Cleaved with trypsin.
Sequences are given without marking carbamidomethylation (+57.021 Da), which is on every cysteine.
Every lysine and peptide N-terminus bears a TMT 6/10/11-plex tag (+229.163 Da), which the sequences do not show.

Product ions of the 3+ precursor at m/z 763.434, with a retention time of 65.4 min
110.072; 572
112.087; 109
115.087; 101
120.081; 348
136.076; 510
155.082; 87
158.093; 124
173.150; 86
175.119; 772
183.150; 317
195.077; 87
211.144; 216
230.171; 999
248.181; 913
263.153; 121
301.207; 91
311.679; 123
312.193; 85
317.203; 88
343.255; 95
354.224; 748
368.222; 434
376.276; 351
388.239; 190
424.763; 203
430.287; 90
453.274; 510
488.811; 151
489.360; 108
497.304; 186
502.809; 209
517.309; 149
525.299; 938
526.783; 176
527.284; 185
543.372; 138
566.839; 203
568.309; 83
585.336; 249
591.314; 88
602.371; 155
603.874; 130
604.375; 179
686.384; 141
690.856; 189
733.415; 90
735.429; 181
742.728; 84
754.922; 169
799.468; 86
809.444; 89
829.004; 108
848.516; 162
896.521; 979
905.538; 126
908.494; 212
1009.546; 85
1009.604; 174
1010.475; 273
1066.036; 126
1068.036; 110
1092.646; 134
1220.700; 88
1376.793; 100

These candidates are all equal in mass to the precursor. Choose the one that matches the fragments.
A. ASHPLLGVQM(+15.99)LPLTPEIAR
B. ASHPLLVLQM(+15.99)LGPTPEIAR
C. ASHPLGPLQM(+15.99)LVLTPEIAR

ASHPLLGVQM(+15.99)LPLTPEIAR, labeled A. In terms of matched b and y ions, the counts are 19 for A, 12 for B and 11 for C.

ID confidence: firm
Peak identities: [(110.072, "immonium H"), (112.087, "immonium R-NH3"), (158.093, "y1-NH3"), (175.119, "y1"), (183.150, "int. PL-CO"), (211.144, "int. PL"), (230.171, "tag ion"), (263.153, "b3^2"), (301.207, "b1"), (311.679, "b4^2"), (312.193, "int. PLT"), (368.222, "b5^2"), (388.239, "b2"), (424.763, "b6^2"), (453.274, "b7^2"), (497.304, "a3"), (502.809, "b8^2"), (525.299, "b3"), (566.839, "b9^2"), (568.309, "y5-NH3"), (585.336, "y5"), (686.384, "y6"), (735.429, "b5"), (799.468, "y7"), (848.516, "b6"), (896.521, "y8"), (905.538, "b7"), (1009.604, "y9"), (1092.646, "y10-CH4SO"), (1220.700, "y11-CH4SO"), (1376.793, "y13-CH4SO")]